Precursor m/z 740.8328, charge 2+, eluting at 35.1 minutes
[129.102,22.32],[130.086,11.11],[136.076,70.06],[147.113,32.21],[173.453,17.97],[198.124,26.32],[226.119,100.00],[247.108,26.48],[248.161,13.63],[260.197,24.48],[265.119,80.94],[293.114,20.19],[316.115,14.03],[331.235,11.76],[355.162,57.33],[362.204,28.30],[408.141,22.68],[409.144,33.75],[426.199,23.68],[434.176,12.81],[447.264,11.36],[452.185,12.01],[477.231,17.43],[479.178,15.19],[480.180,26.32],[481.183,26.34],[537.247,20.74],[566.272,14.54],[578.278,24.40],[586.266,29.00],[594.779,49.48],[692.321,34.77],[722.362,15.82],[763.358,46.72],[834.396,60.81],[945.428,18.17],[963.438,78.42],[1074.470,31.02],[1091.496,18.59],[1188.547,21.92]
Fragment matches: 147.113 y1, 248.161 y2, 362.204 y3, 477.231 y4, 578.278 y5, 692.321 y6, 763.358 y7, 834.396 y8, 963.438 y9, 1091.496 y10, 1188.547 y11, 594.779 y11(2+), 293.114 b2, 129.102 y1-18, 130.086 y1-17, 945.428 y9-18, 1074.470 y10-17, 537.247 y10-18(2+), 586.266 y11-17(2+), 265.119 a2, 198.124 int. PQ-28, 226.119 int. PQ, 355.162 int. PQE, 426.199 int. PQEA, 136.076 imm(Y)
Top candidate: EYPQEAANTDNTK
ID confidence: almost certain, 99%
Other possibilities: -
Modifications: none; Elemental formula: C61H93N17O26; Mass error: +2.2 ppm; Backbone bonds with an ion: 11 of 12; Residues whose order the peaks leave open: E1-Y2

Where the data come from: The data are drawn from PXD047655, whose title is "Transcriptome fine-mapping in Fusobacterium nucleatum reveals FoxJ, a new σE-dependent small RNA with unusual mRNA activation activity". Sample species: Fusobacterium nucleatum subsp. nucleatum ATCC 23726. The peptides come from proteins digested with trypsin. Precursors were fragmented using HCD; instrument: Orbitrap Fusion.